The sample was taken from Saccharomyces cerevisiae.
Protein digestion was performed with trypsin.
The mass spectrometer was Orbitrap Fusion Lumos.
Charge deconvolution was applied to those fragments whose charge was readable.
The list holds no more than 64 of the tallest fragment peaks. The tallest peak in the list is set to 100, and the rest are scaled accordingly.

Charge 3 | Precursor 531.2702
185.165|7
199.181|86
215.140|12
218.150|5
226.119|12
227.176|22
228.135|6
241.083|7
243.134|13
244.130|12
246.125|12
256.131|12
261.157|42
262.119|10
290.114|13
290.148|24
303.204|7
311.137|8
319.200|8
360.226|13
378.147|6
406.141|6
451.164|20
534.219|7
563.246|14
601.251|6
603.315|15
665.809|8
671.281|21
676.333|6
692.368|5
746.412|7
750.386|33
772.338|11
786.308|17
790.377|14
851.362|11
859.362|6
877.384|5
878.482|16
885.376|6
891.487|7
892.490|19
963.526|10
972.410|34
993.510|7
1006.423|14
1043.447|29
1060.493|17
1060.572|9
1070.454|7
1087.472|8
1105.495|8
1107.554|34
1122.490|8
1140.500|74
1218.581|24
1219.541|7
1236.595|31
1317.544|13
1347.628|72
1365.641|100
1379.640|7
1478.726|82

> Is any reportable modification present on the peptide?
No, there is none to report.

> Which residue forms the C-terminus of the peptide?
Lysine, K.

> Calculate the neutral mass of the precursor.
Result 1590.789 Da; calc: (m/z − 1.00728) × 3.

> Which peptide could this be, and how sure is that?
LLEENDKFNEVNK - almost certain, 99%

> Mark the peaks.
261.157 [y2], 360.226 [y3], 603.315 [y5], 750.386 [y6], 878.482 [y7], 993.510 [y8], 1107.554 [y9], 1236.595 [y10], 1365.641 [y11], 1478.726 [y12], 227.176 [b2], 244.130 [y2-NH3], 1218.581 [y10-H2O], 1347.628 [y11-H2O], 199.181 [a2], 215.140 [int(LE-CO)], 243.134 [int(LE)], 262.119 [int(FN)]

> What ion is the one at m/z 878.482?
Peak m/z 878.482 -> y7: the last 7 residues (KFNEVNK), charge 1+.